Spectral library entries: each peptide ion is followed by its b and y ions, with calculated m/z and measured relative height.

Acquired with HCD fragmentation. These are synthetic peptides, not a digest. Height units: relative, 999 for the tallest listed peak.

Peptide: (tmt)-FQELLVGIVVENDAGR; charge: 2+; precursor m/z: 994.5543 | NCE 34
[175.119,170] = y(1)
[232.140,50] = y(2)
[303.178,999] = y(3)
[377.239,440] = b(1)
[418.204,60] = y(4)
[505.297,350] = b(2)
[532.247,310] = y(5)
[634.340,649] = b(3)
[661.290,100] = y(6)
[747.424,649] = b(4)
[760.358,150] = y(7)
[859.427,230] = y(8)
[860.508,759] = b(5)
[959.576,629] = b(6)
[972.511,110] = y(9)
[1016.598,330] = b(7)
[1029.532,719] = y(10)
[1128.601,390] = y(11)
[1228.750,160] = b(9)
[1241.685,240] = y(12)
[1327.819,60] = b(10)
[1354.769,160] = y(13)
[1456.861,40] = b(11)
[1483.812,100] = y(14)
[1611.870,60] = y(15)
[1685.931,50] = b(13)

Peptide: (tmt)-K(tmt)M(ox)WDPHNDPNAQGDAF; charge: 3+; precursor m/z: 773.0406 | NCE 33
[166.086,150] = y(1)
[237.123,90] = y(2)
[294.218,20] = b(1)^2
[460.775,10] = b(3)^2
[518.289,999] = b(4)^2
[537.230,20] = y(5)
[566.815,20] = b(5)^2
[587.428,30] = b(1)
[608.267,20] = y(6)
[635.344,120] = b(6)^2
[692.366,100] = b(7)^2
[749.879,500] = b(8)^2
[819.363,40] = y(8)
[855.427,90] = b(10)^2
[890.946,60] = b(11)^2
[954.975,20] = b(12)^2
[1035.570,170] = b(4)
[1282.545,30] = y(12)

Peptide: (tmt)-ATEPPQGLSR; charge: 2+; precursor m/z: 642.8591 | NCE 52
[175.119,569] = y(1)
[262.151,120] = y(2)
[301.207,569] = b(1)
[402.255,440] = b(2)
[432.257,130] = y(4)
[531.298,999] = b(3)
[560.315,40] = y(5)
[628.350,160] = b(4)
[657.368,110] = y(6)
[754.421,350] = y(7)

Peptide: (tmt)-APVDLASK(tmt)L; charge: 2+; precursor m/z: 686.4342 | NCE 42
[301.207,999] = b(1)
[398.260,80] = b(2)
[489.360,160] = y(2)
[497.328,70] = b(3)
[576.392,290] = y(3)
[612.355,470] = b(4)
[620.887,20] = b(8)^2
[647.429,240] = y(4)
[725.440,100] = b(5)
[760.513,220] = y(5)
[796.477,80] = b(6)
[875.540,120] = y(6)
[883.509,30] = b(7)
[974.608,30] = y(7)
[1071.661,230] = y(8)

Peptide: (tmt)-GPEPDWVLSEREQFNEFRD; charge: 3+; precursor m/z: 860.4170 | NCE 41
[287.192,330] = b(1)
[290.146,80] = y(2)
[384.244,40] = b(2)
[437.214,410] = y(3)
[513.287,500] = b(3)
[566.257,40] = y(4)
[610.340,10] = b(4)
[620.789,70] = y(9)^2
[680.300,60] = y(5)
[725.367,999] = b(5)
[728.826,10] = y(11)^2
[748.391,20] = b(11)^2
[785.368,20] = y(12)^2
[812.912,10] = b(12)^2
[827.368,70] = y(6)
[876.941,30] = b(13)^2
[911.446,220] = b(6)
[927.942,180] = y(14)^2
[950.476,10] = b(14)^2
[955.427,80] = y(7)
[1007.497,30] = b(15)^2
[1010.514,90] = b(7)
[1033.982,50] = y(16)^2
[1072.018,10] = b(16)^2
[1084.469,70] = y(8)
[1123.599,40] = b(8)
[1147.030,10] = y(18)^2
[1339.673,10] = b(10)

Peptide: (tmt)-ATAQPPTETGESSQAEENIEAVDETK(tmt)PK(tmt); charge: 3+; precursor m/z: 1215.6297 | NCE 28
[301.207,60] = b(1)
[402.255,60] = b(2)
[415.797,40] = y(3)^2
[466.321,90] = y(4)^2
[473.328,380] = y(2)
[530.842,460] = y(5)^2
[588.355,80] = y(6)^2
[601.351,999] = b(4)
[637.890,20] = y(7)^2
[673.408,140] = y(8)^2
[698.403,40] = b(5)
[737.930,50] = y(9)^2
[794.472,50] = y(10)^2
[830.586,50] = y(3)
[851.493,80] = y(11)^2
[896.504,40] = b(7)
[916.014,90] = y(12)^2
[931.634,50] = y(4)
[980.536,30] = y(13)^2
[1025.547,100] = b(8)
[1060.677,60] = y(5)
[1123.599,30] = y(16)^2
[1126.594,50] = b(9)
[1167.115,70] = y(17)^2
[1175.704,140] = y(6)
[1260.147,40] = y(19)^2
[1274.772,80] = y(7)
[1310.671,40] = y(20)^2
[1312.658,50] = b(11)
[1345.809,70] = y(8)
[1474.243,40] = y(23)^2
[1474.852,120] = y(9)
[1522.769,400] = y(24)^2
[1586.798,140] = y(25)^2
[1614.781,30] = b(14)

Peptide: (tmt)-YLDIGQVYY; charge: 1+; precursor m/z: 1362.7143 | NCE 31
[393.234,180] = b(1)
[506.318,140] = b(2)
[621.345,999] = b(3)
[734.429,250] = b(4)
[791.450,230] = b(5)
[919.509,669] = b(6)
[1018.577,320] = b(7)
[1181.640,110] = b(8)

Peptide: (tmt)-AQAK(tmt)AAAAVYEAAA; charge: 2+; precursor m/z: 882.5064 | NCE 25
[301.207,10] = b(1)
[429.266,10] = b(2)
[524.235,30] = y(5)
[535.840,60] = b(7)^2
[571.358,130] = b(8)^2
[620.893,340] = b(9)^2
[702.424,260] = b(10)^2
[766.945,669] = b(11)^2
[802.464,959] = b(12)^2
[837.983,999] = b(13)^2
[857.561,10] = b(4)
[928.598,10] = b(5)
[999.635,20] = b(6)
[1070.672,20] = b(7)
[1141.709,20] = b(8)
[1240.778,40] = b(9)
[1403.841,10] = b(10)

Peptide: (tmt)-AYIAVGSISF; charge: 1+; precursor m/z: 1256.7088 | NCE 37
[253.118,20] = y(2)
[301.207,450] = b(1)
[464.271,999] = b(2)
[577.355,779] = b(3)
[648.392,809] = b(4)
[747.460,180] = b(5)
[804.482,160] = b(6)
[891.514,100] = b(7)

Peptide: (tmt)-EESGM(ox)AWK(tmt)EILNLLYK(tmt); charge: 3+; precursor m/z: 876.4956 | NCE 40
[359.213,488] = b(1)
[376.276,999] = y(1)
[488.255,433] = b(2)
[539.339,999] = y(2)
[575.287,200] = b(3)
[632.309,255] = b(4)
[652.423,655] = y(3)
[697.363,55] = b(8)^2
[761.884,178] = b(9)^2
[765.507,333] = y(4)
[779.344,55] = b(5)
[796.513,133] = y(9)^2
[818.426,78] = b(10)^2
[850.381,55] = b(6)
[874.968,33] = b(11)^2
[879.550,511] = y(5)
[889.553,122] = y(10)^2
[925.071,166] = y(11)^2
[931.990,111] = b(12)^2
[988.532,44] = b(13)^2
[992.634,477] = y(6)
[1036.461,22] = b(7)
[1105.718,200] = y(7)
[1234.761,189] = y(8)

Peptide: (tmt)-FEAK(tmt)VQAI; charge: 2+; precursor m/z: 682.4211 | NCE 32
[132.102,20] = y(1)
[203.139,10] = y(2)
[331.198,20] = y(3)
[377.239,160] = b(1)
[467.792,230] = b(4)^2
[506.281,210] = b(2)
[517.326,370] = b(5)^2
[577.318,60] = b(3)
[581.355,999] = b(6)^2
[616.874,749] = b(7)^2
[787.524,60] = y(5)
[858.561,130] = y(6)
[934.576,30] = b(4)
[987.604,110] = y(7)
[1033.645,30] = b(5)

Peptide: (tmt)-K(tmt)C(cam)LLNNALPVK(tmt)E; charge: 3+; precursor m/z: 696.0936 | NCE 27
[351.223,140] = y(4)^2
[374.233,20] = b(2)^2
[407.765,40] = y(5)^2
[430.775,60] = b(3)^2
[487.317,100] = b(4)^2
[505.318,60] = y(2)
[544.339,100] = b(5)^2
[601.360,240] = b(6)^2
[604.387,30] = y(3)
[636.879,719] = b(7)^2
[693.421,999] = b(8)^2
[701.440,799] = y(4)
[814.524,80] = y(5)
[885.561,30] = y(6)
[973.627,10] = b(4)
[999.604,20] = y(7)
[1113.646,20] = y(8)
[1272.750,10] = b(7)
[1385.834,20] = b(8)